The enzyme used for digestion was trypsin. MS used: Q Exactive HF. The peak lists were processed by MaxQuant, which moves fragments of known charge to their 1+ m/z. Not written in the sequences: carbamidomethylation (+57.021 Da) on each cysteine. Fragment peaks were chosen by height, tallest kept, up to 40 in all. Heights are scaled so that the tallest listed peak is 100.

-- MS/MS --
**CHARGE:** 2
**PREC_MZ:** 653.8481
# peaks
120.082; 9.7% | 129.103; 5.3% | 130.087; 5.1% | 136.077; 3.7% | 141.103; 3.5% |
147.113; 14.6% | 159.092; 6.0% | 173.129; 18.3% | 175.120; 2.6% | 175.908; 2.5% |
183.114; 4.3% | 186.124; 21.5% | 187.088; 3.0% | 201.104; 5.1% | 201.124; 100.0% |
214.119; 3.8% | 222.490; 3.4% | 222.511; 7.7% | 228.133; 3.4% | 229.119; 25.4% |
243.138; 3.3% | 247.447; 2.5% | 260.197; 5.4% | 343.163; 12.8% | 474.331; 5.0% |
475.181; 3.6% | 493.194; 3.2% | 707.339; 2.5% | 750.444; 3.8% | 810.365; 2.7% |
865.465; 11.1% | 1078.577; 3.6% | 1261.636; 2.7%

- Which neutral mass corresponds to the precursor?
  Evaluating 2 × (m/z − 1.00728) gives 1305.682 Da.

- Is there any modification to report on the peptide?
  No reportable modification.

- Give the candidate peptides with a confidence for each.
  DLNVDFETILK
Posterior probability: 0.99

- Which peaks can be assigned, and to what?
  120.08 is immonium F | 129.10 is y1-H2O | 130.09 is y1-NH3 | 147.11 is y1 | 186.12 is int(NV-CO) | 201.12 is a2 | 214.12 is int(NV) | 228.13 is int(LN) | 229.12 is b2 | 260.20 is y2 | 343.16 is b3 | 474.33 is y4 | 493.19 is int(DFET) | 750.44 is y6 | 865.47 is y7 | 1078.58 is y9